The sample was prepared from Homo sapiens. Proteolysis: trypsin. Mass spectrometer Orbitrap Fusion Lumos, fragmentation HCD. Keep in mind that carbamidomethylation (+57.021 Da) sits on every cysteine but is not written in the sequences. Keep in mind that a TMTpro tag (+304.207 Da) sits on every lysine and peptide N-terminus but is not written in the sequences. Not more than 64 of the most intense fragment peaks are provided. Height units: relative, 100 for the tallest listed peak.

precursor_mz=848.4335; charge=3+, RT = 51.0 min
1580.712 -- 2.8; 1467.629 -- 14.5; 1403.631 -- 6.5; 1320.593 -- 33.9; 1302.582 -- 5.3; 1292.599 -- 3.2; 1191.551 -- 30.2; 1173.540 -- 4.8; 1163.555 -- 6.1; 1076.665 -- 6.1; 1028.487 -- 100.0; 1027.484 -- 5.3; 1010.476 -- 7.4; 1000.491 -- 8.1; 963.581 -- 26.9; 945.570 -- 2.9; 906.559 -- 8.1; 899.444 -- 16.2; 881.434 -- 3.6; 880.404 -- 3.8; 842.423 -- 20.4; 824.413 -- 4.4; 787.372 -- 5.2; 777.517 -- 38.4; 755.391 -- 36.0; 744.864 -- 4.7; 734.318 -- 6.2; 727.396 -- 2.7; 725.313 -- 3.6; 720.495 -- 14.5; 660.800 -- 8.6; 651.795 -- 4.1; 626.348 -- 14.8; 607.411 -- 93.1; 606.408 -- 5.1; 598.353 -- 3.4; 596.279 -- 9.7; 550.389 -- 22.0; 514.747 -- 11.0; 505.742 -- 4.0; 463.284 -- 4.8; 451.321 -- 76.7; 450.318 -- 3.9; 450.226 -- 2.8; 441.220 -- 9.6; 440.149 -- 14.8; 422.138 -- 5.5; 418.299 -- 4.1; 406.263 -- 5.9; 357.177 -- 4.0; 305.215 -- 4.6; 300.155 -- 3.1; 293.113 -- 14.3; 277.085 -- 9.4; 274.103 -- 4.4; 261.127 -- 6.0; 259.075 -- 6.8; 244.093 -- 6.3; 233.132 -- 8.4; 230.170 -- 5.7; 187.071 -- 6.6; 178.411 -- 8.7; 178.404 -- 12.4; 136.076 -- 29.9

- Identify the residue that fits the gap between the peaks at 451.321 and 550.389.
  The interval measures 99.068 and matches valine (V), residue mass 99.068.

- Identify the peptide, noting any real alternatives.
  TGYESGEYEM[Oxidation]LGEGLGVK
Reliability: 0.99
Other contenders: none in contention

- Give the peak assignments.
  b7: 1028.487
y3: 607.411
y1: 451.321
y5: 777.517
b4: 755.391
b9: 1320.593
b8: 1191.551
immonium Y: 136.076
y7: 963.581
y2: 550.389
b5: 842.423
b6: 899.444
internal YEM[Oxidation]: 440.149
b3: 626.348
b10: 1467.629
y4: 720.495
internal YE: 293.113
internal EM[Oxidation]: 277.085
internal M[Oxidation]L-CO: 233.132
y6: 906.559
a7: 1000.491
b7-H2O: 1010.476
internal EM[Oxidation]-H2O: 259.075
internal GE: 187.071
b10-CH4SO: 1403.631
internal GEG: 244.093
y8: 1076.665
a8: 1163.555
internal M[Oxidation]L: 261.127
b1: 406.263
internal YEM[Oxidation]-H2O: 422.138
b9-H2O: 1302.582
b8-H2O: 1173.540
b2: 463.284
tag ion: 305.215
internal ESG: 274.103
b5-H2O: 824.413
internal LGEG: 357.177
b6-H2O: 881.434
a3: 598.353
a9: 1292.599
internal LGE: 300.155
y7-H2O: 945.570
b11: 1580.712
a4: 727.396